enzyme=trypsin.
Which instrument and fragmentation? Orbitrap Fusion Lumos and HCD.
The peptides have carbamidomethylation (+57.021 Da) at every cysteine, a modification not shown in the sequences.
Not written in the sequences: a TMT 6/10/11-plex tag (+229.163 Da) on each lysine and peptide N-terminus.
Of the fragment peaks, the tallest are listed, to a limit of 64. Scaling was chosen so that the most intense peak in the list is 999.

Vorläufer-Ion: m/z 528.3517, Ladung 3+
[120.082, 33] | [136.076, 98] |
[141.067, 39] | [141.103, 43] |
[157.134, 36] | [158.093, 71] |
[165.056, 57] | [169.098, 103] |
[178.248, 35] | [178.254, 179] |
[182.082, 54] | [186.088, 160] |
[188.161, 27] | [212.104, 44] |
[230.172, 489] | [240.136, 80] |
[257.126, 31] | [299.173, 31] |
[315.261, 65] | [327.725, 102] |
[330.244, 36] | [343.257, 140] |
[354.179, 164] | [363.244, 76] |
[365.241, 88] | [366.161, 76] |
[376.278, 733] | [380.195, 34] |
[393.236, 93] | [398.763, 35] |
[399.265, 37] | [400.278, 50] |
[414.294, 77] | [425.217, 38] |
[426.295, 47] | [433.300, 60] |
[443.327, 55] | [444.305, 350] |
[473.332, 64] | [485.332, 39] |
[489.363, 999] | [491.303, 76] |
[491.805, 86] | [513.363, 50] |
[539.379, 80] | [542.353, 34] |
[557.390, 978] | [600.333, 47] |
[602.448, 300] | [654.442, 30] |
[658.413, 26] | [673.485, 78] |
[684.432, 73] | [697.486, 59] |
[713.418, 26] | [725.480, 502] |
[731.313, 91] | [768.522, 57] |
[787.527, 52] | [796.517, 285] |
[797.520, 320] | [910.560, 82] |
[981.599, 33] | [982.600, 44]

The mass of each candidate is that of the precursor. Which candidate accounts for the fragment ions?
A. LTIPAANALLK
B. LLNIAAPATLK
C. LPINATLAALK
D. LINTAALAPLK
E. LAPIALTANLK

A
b and y ions matched in the spectrum: 13 for A, 3 for B, 3 for C, 3 for D and 4 for E.

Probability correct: 99%
Fragment assignments:
| m/z | ion |
|---|---|
| 141.103 | internal-PA-CO |
| 158.093 | internal-AN-CO |
| 169.098 | internal-PA |
| 186.088 | internal-AN |
| 230.172 | intact tag |
| 240.136 | internal-PAA |
| 257.126 | internal-AAN |
| 299.173 | internal-NAL |
| 315.261 | a1 |
| 343.257 | b1 |
| 354.179 | internal-PAAN |
| 376.278 | y1 |
| 425.217 | internal-PAANA |
| 426.295 | b2-H2O |
| 444.305 | b2 |
| 489.363 | y2 |
| 539.379 | b3-H2O |
| 557.390 | b3 |
| 602.448 | y3 |
| 654.442 | b4 |
| 673.485 | y4 |
| 697.486 | a5 |
| 725.480 | b5 |
| 768.522 | a6 |
| 787.527 | y5 |
| 796.517 | b6 |
| 910.560 | b7 |
| 981.599 | b8 |